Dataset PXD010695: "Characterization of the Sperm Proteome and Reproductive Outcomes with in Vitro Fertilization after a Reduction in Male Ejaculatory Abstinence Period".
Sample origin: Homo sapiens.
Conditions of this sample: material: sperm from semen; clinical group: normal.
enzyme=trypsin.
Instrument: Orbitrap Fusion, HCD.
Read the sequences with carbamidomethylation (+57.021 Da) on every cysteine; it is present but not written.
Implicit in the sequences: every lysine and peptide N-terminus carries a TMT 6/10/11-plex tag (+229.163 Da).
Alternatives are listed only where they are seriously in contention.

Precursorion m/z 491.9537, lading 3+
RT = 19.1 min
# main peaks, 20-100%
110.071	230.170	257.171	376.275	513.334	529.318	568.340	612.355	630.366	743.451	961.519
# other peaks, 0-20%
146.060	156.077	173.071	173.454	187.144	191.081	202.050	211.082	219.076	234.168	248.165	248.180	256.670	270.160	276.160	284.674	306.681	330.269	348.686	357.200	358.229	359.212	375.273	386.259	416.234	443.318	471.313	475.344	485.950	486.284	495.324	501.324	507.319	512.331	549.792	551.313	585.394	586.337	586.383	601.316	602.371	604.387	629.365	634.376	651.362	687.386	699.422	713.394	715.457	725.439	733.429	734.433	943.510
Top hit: EGLTLW[+31.9898]HK
Probability correct: 0.90
Modified residues: dioxidation on W6
Molecular formula: C62[13C]8H110N14[15N]2O18
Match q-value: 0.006
Protein match: A-kinase anchor protein 3 (AKAP3, O75969)
Position in protein: 456-463
Neutral mass: 1472.839 Da
What each peak is: 110.071 is immonium H; 230.170 is tag ion; 257.171 is y2²⁺; 359.212 is b1; 376.275 is y1; 416.234 is b2; 485.950 is p-H2O³⁺; 486.284 is p-H2O³⁺ 13C; 495.324 is y2-H2O; 501.324 is a3; 513.334 is y2; 529.318 is b3; 549.792 is b7²⁺; 602.371 is a4; 612.355 is b4-H2O; 630.366 is b4; 713.394 is y3-H2O; 715.457 is a5; 725.439 is b5-H2O; 743.451 is b5; 943.510 is b6-H2O; 961.519 is b6